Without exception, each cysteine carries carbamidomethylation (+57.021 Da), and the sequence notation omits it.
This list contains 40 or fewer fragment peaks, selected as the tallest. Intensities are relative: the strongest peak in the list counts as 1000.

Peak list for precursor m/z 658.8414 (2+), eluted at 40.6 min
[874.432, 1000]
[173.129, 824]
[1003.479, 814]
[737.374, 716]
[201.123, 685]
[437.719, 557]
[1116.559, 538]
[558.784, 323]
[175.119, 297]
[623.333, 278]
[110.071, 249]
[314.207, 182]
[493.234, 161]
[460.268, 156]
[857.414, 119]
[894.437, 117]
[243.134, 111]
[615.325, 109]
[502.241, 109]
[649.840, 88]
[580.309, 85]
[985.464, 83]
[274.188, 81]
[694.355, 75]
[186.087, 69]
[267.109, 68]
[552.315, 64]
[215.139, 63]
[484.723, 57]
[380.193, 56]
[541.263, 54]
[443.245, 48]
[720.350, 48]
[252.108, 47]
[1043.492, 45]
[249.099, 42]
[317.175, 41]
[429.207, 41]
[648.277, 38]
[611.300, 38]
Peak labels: 175.119 -> y1 +R; 274.188 -> y2 +V; 460.268 -> y3 +W; 623.333 -> y4 +Y; 737.374 -> y5 +N; 874.432 -> y6 +H; 437.719 -> y6²⁺; 1003.479 -> y7 +E; 502.241 -> y7²⁺; 1116.559 -> y8 +L; 558.784 -> y8²⁺; 615.325 -> y9²⁺ +L; 201.123 -> b2 +SL; 314.207 -> b3 +L; 580.309 -> b5 +EH; 694.355 -> b6 +N; 857.414 -> b7 +Y; 429.207 -> b7²⁺; 1043.492 -> b8 +W; 720.350 -> y5-NH3; 985.464 -> y7-H2O; 493.234 -> y7-H2O²⁺; 173.129 -> a2; 552.315 -> a5; 649.840 -> parent-H2O²⁺; 215.139 -> internal-LE-CO; 243.134 -> internal-LE; 249.099 -> internal-EH-H2O; 252.108 -> internal-HN; 267.109 -> internal-EH; 380.193 -> internal-LEH; 110.071 -> imm(H)
Candidate: SLLEHNYWVR
Match confidence: secure, 99%
Runners-up: none
Elemental formula: C61H89N17O16
Mass error: +0.7 ppm
Share of listed intensity explained: 95%
Protein match: glycine--tRNA ligase (SMACR_08842, A0A8S8ZGD1)
Protein positions: 584-593
Organism: Sordaria macrospora
Measured neutral mass: 1315.668 Da
Order taken from the database: none

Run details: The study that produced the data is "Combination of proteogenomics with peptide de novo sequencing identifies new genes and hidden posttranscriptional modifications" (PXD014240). Derived from Sordaria macrospora. Conditions of this sample: strain: R19027 (wild type); genotype: wild type; genome: PRJNA391581; material: mycelium; time: 7 days; medium: BMM liquid medium; method: trypsin digestion, pH 8. Proteins were cut into peptides with trypsin.